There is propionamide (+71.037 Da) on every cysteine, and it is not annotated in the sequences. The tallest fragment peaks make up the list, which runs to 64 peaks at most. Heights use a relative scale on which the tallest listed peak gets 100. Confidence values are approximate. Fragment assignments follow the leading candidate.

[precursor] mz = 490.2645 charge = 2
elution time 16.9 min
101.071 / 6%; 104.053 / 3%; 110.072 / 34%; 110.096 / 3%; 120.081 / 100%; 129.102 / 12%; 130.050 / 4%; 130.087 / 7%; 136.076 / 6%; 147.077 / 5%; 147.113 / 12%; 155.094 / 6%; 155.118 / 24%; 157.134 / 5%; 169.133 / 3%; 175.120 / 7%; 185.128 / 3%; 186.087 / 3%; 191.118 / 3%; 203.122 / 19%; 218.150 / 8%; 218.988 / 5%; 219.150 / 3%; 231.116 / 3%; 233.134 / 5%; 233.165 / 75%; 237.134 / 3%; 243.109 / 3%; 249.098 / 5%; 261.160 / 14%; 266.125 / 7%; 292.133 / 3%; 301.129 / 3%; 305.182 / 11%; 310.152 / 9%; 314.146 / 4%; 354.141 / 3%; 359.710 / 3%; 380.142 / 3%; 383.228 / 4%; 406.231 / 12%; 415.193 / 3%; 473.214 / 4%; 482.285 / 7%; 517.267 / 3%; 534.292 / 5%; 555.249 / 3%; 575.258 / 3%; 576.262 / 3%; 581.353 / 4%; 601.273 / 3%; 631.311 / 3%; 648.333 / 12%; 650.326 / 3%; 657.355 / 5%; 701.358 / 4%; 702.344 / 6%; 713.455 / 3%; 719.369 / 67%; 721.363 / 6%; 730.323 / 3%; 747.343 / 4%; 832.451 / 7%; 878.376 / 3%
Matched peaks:
m/z 101.071: imm(Q)
m/z 120.081: imm(F)
m/z 129.102: y1-H2O
m/z 130.087: y1-NH3
m/z 147.113: y1
m/z 157.134: internal IA-CO
m/z 185.128: internal IA
m/z 186.087: internal AN
m/z 218.150: y2
m/z 233.165: a2
m/z 243.109: internal NQ
m/z 261.160: b2
m/z 305.182: y3
m/z 314.146: internal ANQ
m/z 406.231: y4
m/z 415.193: internal ANQT
m/z 517.267: y5-NH3
m/z 534.292: y5
m/z 631.311: y6-NH3
m/z 648.333: y6
m/z 701.358: y7-H2O
m/z 702.344: y7-NH3
m/z 719.369: y7
m/z 832.451: y8
ID: FIANQTSAK (prob. 0.99)
Mods: none | Calculated mass: 978.5134 Da | Precursor mass error: +1.0 ppm | Observed mass: 978.514 Da | Peptide ends: one end was not made by the enzyme

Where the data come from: Protein digestion was performed with trypsin. Data were collected on Q Exactive.